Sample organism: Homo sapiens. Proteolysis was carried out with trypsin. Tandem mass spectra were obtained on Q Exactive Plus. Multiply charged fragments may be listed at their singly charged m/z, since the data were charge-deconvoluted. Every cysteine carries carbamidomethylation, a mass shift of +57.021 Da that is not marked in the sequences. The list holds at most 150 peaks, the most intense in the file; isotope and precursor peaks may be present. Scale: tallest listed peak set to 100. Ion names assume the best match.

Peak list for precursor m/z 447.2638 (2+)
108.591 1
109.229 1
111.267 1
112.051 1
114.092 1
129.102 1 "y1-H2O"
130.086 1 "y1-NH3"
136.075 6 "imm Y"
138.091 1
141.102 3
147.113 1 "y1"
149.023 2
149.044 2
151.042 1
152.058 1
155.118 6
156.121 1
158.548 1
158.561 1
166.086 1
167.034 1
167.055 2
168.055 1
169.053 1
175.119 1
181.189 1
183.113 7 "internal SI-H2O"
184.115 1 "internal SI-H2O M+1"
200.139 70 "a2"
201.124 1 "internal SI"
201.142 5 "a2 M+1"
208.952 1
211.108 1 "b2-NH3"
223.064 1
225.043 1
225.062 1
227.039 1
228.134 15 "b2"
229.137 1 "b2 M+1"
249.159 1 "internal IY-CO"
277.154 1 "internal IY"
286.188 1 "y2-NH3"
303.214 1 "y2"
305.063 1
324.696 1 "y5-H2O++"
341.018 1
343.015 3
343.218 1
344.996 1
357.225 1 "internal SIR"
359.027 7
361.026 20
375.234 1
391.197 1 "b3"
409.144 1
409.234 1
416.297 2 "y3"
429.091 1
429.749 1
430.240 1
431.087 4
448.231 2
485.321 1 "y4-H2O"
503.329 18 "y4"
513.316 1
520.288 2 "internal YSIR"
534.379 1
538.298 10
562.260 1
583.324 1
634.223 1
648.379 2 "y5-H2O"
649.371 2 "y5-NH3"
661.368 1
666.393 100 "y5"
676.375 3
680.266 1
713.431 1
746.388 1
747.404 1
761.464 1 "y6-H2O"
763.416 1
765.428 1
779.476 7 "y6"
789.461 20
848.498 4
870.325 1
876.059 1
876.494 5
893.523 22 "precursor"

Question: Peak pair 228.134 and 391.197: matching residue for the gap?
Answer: The gap amounts to 163.063; the matching residue is tyrosine (Y) at residue mass 163.063.

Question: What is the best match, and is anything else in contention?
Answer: NIYSIRK (0.95)

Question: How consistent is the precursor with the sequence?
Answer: Taking 447.2638 as the calculated m/z, the error equals 0.0 ppm.

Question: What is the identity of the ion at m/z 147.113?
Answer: Peak at m/z 147.113, assigned y1: the last residue (K), charge 1+.